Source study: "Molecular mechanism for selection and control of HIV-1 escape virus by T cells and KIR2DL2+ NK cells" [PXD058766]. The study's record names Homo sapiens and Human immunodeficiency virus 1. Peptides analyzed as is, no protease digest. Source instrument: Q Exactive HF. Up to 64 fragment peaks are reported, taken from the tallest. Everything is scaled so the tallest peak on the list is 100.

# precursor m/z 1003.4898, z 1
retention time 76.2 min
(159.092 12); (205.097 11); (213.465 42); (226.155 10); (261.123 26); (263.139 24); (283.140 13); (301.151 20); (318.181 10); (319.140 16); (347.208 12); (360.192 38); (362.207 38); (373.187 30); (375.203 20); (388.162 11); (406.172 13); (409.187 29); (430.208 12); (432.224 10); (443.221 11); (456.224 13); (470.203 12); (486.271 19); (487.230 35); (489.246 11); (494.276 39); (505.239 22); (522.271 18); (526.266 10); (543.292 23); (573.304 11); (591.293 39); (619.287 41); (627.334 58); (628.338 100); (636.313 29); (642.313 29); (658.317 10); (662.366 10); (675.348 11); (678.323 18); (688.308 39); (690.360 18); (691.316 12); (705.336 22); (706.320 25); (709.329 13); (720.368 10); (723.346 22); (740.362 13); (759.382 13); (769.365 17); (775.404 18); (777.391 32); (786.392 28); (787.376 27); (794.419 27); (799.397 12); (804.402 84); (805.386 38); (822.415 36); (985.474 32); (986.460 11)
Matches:
* FGIGFNSVY | 50%
* FGLGFNSVY | 50%
Precursor neutral mass: 1002.483 Da
Peak assignments, taking the likeliest candidate:
* 205.097 = b2
* 263.139 = y2-H2O
* 283.140 = int. NSV-H2O
* 301.151 = int. NSV
* 318.181 = b3
* 319.140 = int. GFN
* 347.208 = a4
* 375.203 = b4
* 406.172 = int. GFNS
* 432.224 = int. IGFN
* 494.276 = a5
* 522.271 = b5
* 619.287 = b6-NH3
* 636.313 = b6
* 705.336 = b7-H2O
* 706.320 = b7-NH3
* 723.346 = b7
* 794.419 = a8
* 799.397 = y7
* 804.402 = b8-H2O
* 805.386 = b8-NH3
* 822.415 = b8
* 985.474 = precursor-H2O
* 986.460 = precursor-NH3